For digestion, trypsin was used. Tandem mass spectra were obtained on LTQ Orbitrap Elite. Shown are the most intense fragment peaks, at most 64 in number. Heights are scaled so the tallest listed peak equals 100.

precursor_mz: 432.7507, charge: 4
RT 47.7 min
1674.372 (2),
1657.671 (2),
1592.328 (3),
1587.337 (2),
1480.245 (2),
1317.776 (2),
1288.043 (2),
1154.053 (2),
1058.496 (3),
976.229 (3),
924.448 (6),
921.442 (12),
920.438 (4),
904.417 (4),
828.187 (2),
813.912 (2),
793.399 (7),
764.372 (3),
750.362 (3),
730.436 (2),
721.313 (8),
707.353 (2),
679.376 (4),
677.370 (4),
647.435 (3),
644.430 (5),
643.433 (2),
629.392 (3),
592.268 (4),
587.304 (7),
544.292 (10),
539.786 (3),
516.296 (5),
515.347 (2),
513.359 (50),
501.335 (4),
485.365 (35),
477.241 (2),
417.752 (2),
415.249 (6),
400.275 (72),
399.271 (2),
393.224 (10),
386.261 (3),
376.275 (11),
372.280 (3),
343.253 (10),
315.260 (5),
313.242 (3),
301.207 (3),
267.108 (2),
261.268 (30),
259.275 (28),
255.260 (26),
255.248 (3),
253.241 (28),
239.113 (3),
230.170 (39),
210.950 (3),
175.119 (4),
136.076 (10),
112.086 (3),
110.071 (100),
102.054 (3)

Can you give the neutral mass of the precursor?
1726.974 Da, from (m/z − 1.00728) × 4.

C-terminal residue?
Lysine (K)

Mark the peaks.
y1 (376.28), y5^2 (417.75), y7^2 (539.79), b1 (343.25), b2 (400.28), b3 (513.36), y2-NH3 (515.35), y3-NH3 (629.39), y4-NH3 (730.44), a1 (315.26), a2 (372.28), a3 (485.37), HE-CO internal (239.11), HE internal (267.11), imm E (102.05), imm H (110.07), imm R-NH3 (112.09), intact tag (230.17)

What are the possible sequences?
(tmt)-LGIHEDSTNRK(tmt)
Match confidence: 99%
Lower-ranked matches: -

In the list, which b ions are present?
b1, b2 and b3.